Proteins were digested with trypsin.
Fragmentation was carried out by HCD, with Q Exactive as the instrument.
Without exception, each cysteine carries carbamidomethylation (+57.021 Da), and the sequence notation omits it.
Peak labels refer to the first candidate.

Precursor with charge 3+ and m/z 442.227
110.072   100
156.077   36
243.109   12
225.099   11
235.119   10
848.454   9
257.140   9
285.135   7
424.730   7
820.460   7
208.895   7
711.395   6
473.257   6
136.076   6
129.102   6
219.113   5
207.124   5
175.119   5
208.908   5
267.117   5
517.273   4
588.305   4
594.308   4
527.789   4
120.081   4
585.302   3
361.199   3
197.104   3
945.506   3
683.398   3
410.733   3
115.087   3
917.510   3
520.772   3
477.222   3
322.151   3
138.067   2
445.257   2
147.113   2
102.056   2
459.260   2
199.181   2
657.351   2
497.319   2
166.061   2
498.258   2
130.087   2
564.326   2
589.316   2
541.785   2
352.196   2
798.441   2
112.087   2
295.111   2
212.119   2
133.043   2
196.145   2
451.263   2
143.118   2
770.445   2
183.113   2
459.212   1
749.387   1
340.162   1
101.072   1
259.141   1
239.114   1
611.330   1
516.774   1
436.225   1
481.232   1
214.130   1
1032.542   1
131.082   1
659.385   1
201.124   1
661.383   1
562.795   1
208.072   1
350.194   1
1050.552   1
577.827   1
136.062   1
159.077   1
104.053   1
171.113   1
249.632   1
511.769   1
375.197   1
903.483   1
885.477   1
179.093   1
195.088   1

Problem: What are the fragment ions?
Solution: 156.077: y1 +H | 243.109: y2 +S | 477.222: y4 +PH | 239.114: y4++ | 520.772: y10++ | 594.308: y11++ +F | 285.135: b2 +HF | 498.258: b4 +GR | 249.632: b4++ | 749.387: b7 +PPG | 375.197: b7++ | 848.454: b8 +V | 424.730: b8++ | 945.506: b9 +P | 473.257: b9++ | 541.785: b10++ +H | 585.302: b11++ +S | 138.067: y1-H2O | 225.099: y2-H2O | 459.212: y4-H2O | 511.769: y10-H2O++ | 481.232: b4-NH3 | 257.140: a2 | 820.460: a8 | 917.510: a9 | 436.225: parent-H2O+++ | 207.124: internal-PH-CO | 214.130: internal-GR | 235.119: internal-PH | 322.151: internal-PHS | 361.199: internal-FGR | 110.072: imm H | 112.087: imm R-NH3 | 120.081: imm F

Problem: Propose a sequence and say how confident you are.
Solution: HFGRPPGVPHSH [99%]

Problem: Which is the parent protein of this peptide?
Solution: Ribosomal_L18e/L15P domain-containing protein (A0A1I8I563), residues 164 to 175; number of other genes with the same peptide: 6.

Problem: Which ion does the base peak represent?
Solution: m/z 110.072 is identified as imm H, representing the immonium ion of histidine.

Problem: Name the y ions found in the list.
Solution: y1, y2, y4, y10 and y11.